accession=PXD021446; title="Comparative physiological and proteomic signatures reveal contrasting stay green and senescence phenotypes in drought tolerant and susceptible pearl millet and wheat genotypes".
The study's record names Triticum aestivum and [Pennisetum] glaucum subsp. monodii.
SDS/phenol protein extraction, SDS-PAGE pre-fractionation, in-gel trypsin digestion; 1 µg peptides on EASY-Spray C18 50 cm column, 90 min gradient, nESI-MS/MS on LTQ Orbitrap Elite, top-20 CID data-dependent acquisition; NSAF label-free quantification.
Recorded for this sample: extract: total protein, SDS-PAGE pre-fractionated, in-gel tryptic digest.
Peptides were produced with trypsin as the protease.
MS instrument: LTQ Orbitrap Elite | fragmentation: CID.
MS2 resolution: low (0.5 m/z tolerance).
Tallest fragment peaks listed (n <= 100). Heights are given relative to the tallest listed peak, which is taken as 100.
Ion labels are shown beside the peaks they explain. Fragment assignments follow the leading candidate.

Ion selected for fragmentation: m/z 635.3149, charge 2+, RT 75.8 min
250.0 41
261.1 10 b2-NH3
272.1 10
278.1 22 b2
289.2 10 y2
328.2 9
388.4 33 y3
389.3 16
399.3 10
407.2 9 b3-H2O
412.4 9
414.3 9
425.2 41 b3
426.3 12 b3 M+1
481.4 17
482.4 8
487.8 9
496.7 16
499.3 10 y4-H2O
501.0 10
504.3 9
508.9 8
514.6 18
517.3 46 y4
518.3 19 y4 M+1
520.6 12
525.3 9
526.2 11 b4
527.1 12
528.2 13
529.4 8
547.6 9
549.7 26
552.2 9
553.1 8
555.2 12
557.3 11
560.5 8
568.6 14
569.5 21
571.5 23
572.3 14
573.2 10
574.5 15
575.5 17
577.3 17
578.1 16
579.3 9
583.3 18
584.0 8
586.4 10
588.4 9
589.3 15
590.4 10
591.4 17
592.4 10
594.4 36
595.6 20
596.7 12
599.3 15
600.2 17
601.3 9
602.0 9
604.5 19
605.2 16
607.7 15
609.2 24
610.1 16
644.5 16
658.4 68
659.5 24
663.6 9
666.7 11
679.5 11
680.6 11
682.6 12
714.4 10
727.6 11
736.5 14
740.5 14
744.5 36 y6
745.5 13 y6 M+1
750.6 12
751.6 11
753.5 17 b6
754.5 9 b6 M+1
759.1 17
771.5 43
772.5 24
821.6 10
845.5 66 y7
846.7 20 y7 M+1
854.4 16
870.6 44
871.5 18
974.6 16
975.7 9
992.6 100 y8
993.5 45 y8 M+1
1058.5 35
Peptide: NYFTNLEVNR, 0.99
Modified residues: none
Formula: C56H84N16O18
Precursor mass error: +0.2 ppm
Intensity explained: 29%
Backbone bonds with an ion: 6 of 9
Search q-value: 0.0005
Precursor neutral mass: 1268.615 Da
Order taken from the database: N1-Y2, N5-L6, N9-R10